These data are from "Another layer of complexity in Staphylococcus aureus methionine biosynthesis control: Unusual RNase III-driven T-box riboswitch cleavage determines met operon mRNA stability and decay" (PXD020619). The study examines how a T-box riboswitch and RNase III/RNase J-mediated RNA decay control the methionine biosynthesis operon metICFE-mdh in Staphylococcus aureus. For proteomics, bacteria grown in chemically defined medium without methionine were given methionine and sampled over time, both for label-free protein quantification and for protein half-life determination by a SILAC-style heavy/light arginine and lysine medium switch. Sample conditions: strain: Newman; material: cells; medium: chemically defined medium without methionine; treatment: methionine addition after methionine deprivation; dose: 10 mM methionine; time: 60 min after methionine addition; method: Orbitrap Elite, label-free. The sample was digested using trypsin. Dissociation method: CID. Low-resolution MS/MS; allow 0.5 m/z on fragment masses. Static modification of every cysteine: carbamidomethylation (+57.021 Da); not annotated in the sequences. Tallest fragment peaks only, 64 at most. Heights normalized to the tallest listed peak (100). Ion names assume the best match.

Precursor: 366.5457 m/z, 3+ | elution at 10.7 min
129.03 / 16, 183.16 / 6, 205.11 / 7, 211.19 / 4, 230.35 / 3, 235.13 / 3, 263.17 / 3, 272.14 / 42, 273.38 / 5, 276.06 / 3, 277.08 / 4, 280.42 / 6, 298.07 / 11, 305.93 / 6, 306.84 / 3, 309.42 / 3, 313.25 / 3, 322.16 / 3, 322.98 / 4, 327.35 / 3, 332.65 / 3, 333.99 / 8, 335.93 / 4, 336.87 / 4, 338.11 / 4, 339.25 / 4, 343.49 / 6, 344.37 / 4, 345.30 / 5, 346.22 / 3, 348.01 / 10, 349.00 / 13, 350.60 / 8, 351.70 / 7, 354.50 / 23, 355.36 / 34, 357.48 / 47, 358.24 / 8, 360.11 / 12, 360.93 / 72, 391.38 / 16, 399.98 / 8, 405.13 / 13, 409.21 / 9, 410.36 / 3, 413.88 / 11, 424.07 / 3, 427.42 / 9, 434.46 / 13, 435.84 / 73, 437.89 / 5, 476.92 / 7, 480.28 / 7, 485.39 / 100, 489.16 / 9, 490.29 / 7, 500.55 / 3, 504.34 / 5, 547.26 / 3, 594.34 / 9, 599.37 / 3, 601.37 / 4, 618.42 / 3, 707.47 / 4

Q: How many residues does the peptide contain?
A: Length: 9 residues.

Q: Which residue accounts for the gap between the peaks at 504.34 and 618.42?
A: The difference is 114.08, which corresponds to asparagine (N), residue mass 114.04.

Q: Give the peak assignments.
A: y2 = 272.14 | y3 = 409.21 | y4 = 480.28 | y5 = 594.34 | y5 2+ = 298.07 | y6 = 707.47 | y6 2+ = 354.50 | y7 2+ = 435.84 | y8 2+ = 485.39 | b4 = 504.34 | b5 = 618.42 | b7 2+ = 413.88 | b2-NH3 = 211.19 | b3 or y3-H2O = 391.38 | prec-H2O 3+ = 360.93 | y3 13C = 410.36

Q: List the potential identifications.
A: KVYLNAHPR
Confidence: 99%